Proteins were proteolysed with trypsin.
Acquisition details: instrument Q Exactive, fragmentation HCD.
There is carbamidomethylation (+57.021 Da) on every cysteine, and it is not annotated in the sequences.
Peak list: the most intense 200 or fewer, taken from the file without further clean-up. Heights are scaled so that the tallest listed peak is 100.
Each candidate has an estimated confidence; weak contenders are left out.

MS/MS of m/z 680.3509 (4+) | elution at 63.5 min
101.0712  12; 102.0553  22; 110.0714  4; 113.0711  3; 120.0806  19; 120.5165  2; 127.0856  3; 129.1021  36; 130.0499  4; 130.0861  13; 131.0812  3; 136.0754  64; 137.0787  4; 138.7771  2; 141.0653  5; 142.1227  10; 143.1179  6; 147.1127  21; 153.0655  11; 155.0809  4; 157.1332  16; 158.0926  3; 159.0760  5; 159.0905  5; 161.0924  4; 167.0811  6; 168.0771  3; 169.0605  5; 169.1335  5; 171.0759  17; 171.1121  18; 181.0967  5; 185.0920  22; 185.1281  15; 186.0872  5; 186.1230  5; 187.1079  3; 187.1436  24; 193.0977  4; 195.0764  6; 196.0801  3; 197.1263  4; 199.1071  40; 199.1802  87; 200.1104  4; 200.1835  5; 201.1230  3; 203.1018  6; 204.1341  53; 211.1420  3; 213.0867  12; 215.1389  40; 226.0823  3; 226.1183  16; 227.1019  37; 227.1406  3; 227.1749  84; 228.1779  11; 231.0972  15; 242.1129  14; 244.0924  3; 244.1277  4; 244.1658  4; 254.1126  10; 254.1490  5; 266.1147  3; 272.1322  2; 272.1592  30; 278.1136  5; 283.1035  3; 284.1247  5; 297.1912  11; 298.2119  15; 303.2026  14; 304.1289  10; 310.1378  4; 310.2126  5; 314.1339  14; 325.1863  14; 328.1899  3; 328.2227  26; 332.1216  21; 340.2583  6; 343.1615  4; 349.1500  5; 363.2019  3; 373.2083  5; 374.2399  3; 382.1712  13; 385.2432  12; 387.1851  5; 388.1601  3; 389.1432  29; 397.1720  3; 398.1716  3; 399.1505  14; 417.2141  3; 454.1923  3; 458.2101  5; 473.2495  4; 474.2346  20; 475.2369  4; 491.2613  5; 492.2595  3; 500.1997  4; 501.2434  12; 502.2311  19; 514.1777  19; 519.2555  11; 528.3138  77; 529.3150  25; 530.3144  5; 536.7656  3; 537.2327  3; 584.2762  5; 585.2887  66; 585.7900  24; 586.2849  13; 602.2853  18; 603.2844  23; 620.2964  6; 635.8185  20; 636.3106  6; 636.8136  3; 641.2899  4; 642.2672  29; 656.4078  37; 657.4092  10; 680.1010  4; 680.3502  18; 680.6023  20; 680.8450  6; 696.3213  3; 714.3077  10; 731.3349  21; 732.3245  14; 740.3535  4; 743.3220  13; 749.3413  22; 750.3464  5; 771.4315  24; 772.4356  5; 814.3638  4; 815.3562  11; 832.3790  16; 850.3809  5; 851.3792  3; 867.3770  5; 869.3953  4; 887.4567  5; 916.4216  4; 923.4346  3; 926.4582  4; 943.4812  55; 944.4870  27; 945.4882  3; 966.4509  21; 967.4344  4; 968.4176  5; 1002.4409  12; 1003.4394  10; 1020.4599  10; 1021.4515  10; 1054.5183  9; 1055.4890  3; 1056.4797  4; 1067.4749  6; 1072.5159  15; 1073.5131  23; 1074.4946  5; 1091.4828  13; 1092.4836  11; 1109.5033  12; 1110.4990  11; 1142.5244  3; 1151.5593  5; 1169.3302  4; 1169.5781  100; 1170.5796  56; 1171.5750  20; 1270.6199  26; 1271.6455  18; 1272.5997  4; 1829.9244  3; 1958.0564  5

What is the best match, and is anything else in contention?
1. QGYGLTETTSAILITPEGDDKPGAVGK [99%]

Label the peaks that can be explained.
y1 (147.11) | y2 (204.13) | y3 (303.20) | y4 (374.24) | y6 (528.31) | y7 (656.41) | y8 (771.43) | y10 (943.48) | y11 (1072.52) | y11++ (536.77) | y12 (1169.58) | y12++ (585.29) | y13 (1270.62) | y13++ (635.82) | b2 (186.09) | b3 (349.15) | b5 (519.26) | b6 (620.30) | b7 (749.34) | b11 (1109.50) | y1-H2O (129.10) | y1-NH3 (130.09) | y2-H2O (186.12) | y2-NH3 (187.11) | y10-NH3 (926.46) | y11-H2O (1054.52) | y11-NH3 (1055.49) | y12-H2O (1151.56) | b2-H2O (168.08) | b2-NH3 (169.06) | b3-NH3 (332.12) | b4-H2O (388.16) | b4-NH3 (389.14) | b5-H2O (501.24) | b5-NH3 (502.23) | b6-H2O (602.29) | b7-H2O (731.33) | b7-NH3 (732.32) | b8-H2O (832.38) | b10-H2O (1020.46) | a1 (101.07) | a2 (158.09) | a5 (491.26) | p++++ (680.35) | int PG-CO (127.09) | int SA-CO (131.08) | int SA-H2O (141.07) | int GL-CO (143.12) | int PG (155.08) | int AI-CO (157.13) | int SA (159.08) | int GL (171.11) | int TP-H2O (181.10) | int TT-H2O (185.09) | int AI (185.13) | int LT-CO (187.14) | int LT-H2O (197.13) | int TP (199.11) | int IL-CO (199.18) | int TT (203.10) | int TE-H2O (213.09) | int LT (215.14) | int PGA (226.12) | int PE (227.10) | int IL (227.17) | int TE (231.10) | int DK (244.13) | int GLT-H2O (254.15) | int PEG-H2O (266.11) | int GLT (272.16) | int GYG (278.11) | int PEG (284.12) | int AIL (298.21) | int LIT-H2O (310.21) | int PGAV (325.19) | int LIT (328.22) | int ILI (340.26) | int TSAI (373.21) | int SAIL (385.24) | int PEGD (399.15) | int PEGDD (514.18) | int PEGDDK (642.27) | Imm-E (102.06) | Imm-Y (136.08) | Imm-Y 13C (137.08) | int TP 13C (200.11) | int IL-CO 13C (200.18) | int IL 13C (228.18) | y6 13C (529.32) | y6 13C2 (530.31) | y12++ 13C (585.79) | y7 13C (657.41) | p++++ 13C (680.60) | b7 13C (750.35) | y8 13C (772.44) | y10 13C (944.49) | y10 13C2 (945.49) | b11 13C (1110.50) | y12 13C (1170.58) | y12 13C2 (1171.58)

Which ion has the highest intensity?
m/z 1169.5781 is due to y12, that is, the last 12 residues (PEGDDKPGAVGK), charge 1+.

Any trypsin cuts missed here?
None.